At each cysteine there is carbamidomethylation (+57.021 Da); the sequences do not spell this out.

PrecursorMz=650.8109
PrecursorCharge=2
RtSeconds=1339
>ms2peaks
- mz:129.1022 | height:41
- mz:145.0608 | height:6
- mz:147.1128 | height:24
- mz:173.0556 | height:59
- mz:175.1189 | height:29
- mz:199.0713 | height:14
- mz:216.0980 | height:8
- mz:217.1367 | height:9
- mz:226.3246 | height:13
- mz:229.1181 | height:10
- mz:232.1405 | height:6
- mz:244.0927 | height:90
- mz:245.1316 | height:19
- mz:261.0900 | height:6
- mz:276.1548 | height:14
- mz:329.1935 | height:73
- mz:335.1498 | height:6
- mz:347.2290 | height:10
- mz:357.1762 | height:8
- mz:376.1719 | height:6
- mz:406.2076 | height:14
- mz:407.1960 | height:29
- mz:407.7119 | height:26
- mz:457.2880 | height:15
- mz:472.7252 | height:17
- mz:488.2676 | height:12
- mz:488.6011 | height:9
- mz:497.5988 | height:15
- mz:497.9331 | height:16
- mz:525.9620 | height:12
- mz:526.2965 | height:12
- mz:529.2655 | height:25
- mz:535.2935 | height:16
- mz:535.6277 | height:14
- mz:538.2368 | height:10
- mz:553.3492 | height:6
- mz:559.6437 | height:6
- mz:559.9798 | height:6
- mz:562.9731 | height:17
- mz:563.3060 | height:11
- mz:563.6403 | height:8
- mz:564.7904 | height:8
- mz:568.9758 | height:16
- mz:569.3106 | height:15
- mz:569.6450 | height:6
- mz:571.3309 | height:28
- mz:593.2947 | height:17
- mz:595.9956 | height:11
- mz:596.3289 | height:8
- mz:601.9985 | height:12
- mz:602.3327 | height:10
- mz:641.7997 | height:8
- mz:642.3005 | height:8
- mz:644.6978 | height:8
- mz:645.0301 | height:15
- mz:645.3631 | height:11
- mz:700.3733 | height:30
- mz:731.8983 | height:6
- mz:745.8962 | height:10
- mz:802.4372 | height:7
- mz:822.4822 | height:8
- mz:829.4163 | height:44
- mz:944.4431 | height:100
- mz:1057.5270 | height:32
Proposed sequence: DGALDEENKPGR
ID confidence: 99%
Mods: none
Formula: C52H85N17O22
Theoretical neutral mass: 1299.6055 Da
Mass error: +1.3 ppm
Backbone bonds with an ion: 11 of 11
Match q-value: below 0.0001
Labelled peaks: 145.06 a2; 173.06 b2; 175.12 y1; 216.10 a3; 229.12 internal-LD; 232.14 y2; 244.09 b3; 329.19 y3; 357.18 b4; 406.21 y7-H2O^2; 457.29 y4; 472.73 y8^2; 529.27 y9^2; 564.79 y10^2; 571.33 y5; 593.29 y11^2; 641.80 precursor-H2O^2; 642.30 precursor-NH3^2; 700.37 y6; 829.42 y7; 944.44 y8; 1057.53 y9

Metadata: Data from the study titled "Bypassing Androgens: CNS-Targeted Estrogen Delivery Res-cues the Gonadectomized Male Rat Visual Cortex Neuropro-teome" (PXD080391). The sample analysed here came from Rattus norvegicus. Sample details: strain: Brown Norway; material: visual cortex. Enzymatic digestion was performed using trypsin. Mass spectrometer used: Orbitrap Exploris 480.